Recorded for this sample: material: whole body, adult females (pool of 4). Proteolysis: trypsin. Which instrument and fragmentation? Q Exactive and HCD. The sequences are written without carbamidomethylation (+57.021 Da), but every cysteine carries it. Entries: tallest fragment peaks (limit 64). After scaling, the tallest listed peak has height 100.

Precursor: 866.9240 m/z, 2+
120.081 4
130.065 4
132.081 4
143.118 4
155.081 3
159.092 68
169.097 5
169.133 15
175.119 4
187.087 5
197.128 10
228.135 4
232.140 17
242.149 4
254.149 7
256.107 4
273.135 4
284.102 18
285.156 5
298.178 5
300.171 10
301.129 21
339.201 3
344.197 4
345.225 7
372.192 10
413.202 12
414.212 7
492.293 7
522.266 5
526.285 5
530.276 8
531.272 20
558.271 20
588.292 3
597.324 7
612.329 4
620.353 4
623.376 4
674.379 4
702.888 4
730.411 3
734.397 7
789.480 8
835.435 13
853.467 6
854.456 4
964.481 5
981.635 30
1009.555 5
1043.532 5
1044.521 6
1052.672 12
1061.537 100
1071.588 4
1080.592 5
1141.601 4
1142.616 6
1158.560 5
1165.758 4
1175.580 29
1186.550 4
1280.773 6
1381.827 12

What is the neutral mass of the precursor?
(m/z − 1.00728) × 2 = 1731.833 Da.

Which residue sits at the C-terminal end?
Arginine, written R.

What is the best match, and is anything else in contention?
[-17.0265]-QFLWNPETNQFLGR
Reliability: 99%
Alternative assignments: none

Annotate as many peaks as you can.
175.119  y1 +R
232.140  y2 +G
345.225  y3 +L
492.293  y4 +F
620.353  y5 +Q
734.397  y6 +N
835.435  y7 +T
964.481  y8 +E
1061.537  y9 +P
531.272  y9^2+
1175.580  y10 +N
588.292  y10^2+
372.192  b3 +[-17.0265]-QFL
558.271  b4 +W
1043.532  y9-H2O
1044.521  y9-NH3
522.266  y9-H2O^2+
1158.560  y10-NH3
344.197  a3
530.276  a4
273.135  internal-WN-CO
300.171  internal-LW
301.129  internal-WN
414.212  internal-LWN
120.081  immonium F
159.092  immonium W